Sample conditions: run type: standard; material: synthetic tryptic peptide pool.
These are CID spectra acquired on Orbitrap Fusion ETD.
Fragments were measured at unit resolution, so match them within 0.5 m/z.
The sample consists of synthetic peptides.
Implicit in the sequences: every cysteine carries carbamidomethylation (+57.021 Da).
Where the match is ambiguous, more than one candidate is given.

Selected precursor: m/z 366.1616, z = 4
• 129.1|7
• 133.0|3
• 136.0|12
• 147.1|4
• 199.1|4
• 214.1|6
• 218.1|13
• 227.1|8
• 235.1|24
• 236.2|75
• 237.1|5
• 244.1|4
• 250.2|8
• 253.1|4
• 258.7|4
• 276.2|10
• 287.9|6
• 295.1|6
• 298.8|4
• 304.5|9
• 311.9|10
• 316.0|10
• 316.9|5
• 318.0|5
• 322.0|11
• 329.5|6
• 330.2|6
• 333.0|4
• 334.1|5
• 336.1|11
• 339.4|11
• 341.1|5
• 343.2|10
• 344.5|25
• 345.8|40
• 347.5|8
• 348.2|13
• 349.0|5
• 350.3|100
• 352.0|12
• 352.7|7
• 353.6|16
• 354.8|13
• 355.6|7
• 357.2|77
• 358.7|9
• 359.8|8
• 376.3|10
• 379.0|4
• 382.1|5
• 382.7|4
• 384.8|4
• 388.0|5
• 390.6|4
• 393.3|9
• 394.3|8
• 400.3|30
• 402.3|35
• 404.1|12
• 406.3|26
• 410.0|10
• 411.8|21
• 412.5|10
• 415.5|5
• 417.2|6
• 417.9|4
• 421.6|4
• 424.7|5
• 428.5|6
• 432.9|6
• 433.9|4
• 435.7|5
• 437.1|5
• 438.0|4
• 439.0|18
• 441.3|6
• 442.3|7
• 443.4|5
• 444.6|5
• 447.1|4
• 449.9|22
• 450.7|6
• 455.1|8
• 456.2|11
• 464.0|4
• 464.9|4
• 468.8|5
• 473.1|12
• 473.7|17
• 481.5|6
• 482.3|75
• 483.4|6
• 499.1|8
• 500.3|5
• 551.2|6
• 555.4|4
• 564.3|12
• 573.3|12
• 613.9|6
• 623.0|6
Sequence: PHTYCDHM(+15.99)SVAK - 99%
Cleavages seen: 9 of 11
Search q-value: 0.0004
Measured neutral mass: 1460.617 Da
Termini: one end was not made by the enzyme
Residues whose order the peaks leave open: P1-H2, D6-H7
Ion assignments: immonium Y (136.0) | y1 (147.1) | y2 (218.1) | b2 (235.1) | b3 (336.1) | y7²⁺ (402.3) | y4 (404.1) | b7²⁺ (456.2) | y8²⁺ (482.3) | b4 (499.1) | y5 (551.2) | b9²⁺ (573.3)